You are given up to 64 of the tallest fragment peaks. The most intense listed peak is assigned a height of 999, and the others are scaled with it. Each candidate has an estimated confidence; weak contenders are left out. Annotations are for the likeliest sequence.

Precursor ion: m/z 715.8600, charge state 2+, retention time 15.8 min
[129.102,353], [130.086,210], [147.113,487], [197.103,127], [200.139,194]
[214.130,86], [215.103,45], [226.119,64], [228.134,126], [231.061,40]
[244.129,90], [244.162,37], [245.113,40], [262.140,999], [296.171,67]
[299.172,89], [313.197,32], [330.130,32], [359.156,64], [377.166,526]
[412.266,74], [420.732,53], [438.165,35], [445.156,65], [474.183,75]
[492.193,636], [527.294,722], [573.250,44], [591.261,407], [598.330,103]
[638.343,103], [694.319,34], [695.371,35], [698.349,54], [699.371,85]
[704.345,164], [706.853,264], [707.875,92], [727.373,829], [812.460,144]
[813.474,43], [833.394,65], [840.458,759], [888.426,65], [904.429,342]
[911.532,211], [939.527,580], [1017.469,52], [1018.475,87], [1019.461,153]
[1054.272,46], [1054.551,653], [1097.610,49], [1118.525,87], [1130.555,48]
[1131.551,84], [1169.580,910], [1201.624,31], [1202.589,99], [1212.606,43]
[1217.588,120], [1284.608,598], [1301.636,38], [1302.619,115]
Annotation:
y1: 147.11
y2: 262.14
y3: 377.17
y4: 492.19
y5: 591.26
y6: 704.35
y7: 833.39
y8: 904.43
y9: 1019.46
y10: 1118.53
y11: 1217.59
b2: 214.13
b3: 313.20
b4: 412.27
b5: 527.29
b6: 598.33
b7: 727.37
b8: 840.46
b8++: 420.73
b9: 939.53
b10: 1054.55
b11: 1169.58
b12: 1284.61
y1-H2O: 129.10
y1-NH3: 130.09
y2-H2O: 244.13
y2-NH3: 245.11
y3-H2O: 359.16
y4-H2O: 474.18
y5-H2O: 573.25
b2-NH3: 197.10
b3-NH3: 296.17
a8: 812.46
a9: 911.53
p-H2O++: 706.85
internal VD: 215.10
internal DD: 231.06
internal VDD: 330.13
internal VDDD: 445.16
Putative peptide: GRVVDAEIVDDDK, 99%
PTMs: none
Formula: C59H99N17O24
Mass error: +0.4 ppm
Intensity explained: 87%
Cleavages seen: 11 of 12
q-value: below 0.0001
Observed mass: 1429.705 Da
Order not fixed by the main ion series: G1-R2

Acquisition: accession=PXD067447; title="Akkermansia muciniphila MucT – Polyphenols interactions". Taxon: Akkermansia muciniphila ATCC BAA-835. Sample details: strain: MucT (ATCC BAA-835); material: cells; medium: basal medium; treatment: vehicle control; time: 21 h. Protein cleavage by trypsin. Mass spectrometer: Orbitrap Exploris 480. Fragmentation method: HCD.